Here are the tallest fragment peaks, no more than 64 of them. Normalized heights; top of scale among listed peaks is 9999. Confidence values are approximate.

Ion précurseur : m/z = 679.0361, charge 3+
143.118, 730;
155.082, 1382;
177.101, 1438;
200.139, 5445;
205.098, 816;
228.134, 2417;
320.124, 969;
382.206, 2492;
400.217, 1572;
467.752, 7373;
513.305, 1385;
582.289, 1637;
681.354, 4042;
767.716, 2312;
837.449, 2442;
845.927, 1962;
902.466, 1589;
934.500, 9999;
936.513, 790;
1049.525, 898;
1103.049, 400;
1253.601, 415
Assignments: 582.29 = y5 | 681.35 = y6 | 837.45 = y8 | 934.50 = y9 | 467.75 = y9^2 | 1049.53 = y10 | 1253.60 = y12 | 228.13 = b2 | 400.22 = b4 | 513.31 = b5 | 382.21 = b4-H2O | 200.14 = a2 | 155.08 = internal PG | 177.10 = internal GF-CO | 205.10 = internal GF | 320.12 = internal GFD
Sequences that fit:
1. NITAILGVGFDPGVVNSYAK (confidence 0.90)
Mods: none | Precursor mass error: +3.9 ppm | Share of listed intensity explained: 85% | Backbone bonds with an ion: 9 of 19 | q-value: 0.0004 | Protein's organism: Pseudomonas putida | Precursor neutral mass: 2034.086 Da

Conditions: organism=Pseudomonas putida KT2440. Sample details: strain: PaW85 (KT2440 isogenic); material: whole cells; genotype: rluA deletion; medium: M9 glucose + casamino acids; time: mid-log phase. Digestion enzyme: trypsin. Measured on LTQ Orbitrap XL.